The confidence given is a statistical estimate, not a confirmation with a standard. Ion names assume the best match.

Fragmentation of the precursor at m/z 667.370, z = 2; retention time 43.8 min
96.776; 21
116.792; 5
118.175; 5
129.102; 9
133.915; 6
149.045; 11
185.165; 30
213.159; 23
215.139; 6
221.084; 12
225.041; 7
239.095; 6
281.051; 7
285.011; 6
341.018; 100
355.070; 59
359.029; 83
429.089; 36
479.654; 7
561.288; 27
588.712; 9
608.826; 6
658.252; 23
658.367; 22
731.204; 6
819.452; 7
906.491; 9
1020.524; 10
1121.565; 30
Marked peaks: 1121.565 -> y10 | 185.165 -> a2 | 561.288 -> y10++ | 213.159 -> b2 | 658.367 -> prec-H2O++ | 1020.524 -> y9 | 129.102 -> y1-H2O | 906.491 -> y8 | 819.452 -> y7 | 608.826 -> y11-H2O++
Likeliest peptide: VLTNSETNSIKK
Assignment confidence: 0.90
Modified residues: none; Elemental formula: C56H100N16O21; Intensity explained: 29%; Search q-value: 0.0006; Residues the ladder does not order: V1-L2, E6-K12

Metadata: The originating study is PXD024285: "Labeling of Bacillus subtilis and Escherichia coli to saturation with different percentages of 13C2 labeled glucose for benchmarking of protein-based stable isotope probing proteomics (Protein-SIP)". The study covers Escherichia coli and Bacillus subtilis subsp. subtilis 6051-HGW. Sample conditions: strain: K12; material: cells; medium: M9 minimal medium with glucose; treatment: glucose-2-13C labeling; dose: 0% 13C2 glucose (natural abundance). Protein digestion was performed with trypsin. Note that the data were acquired on Q Exactive Plus with HCD fragmentation.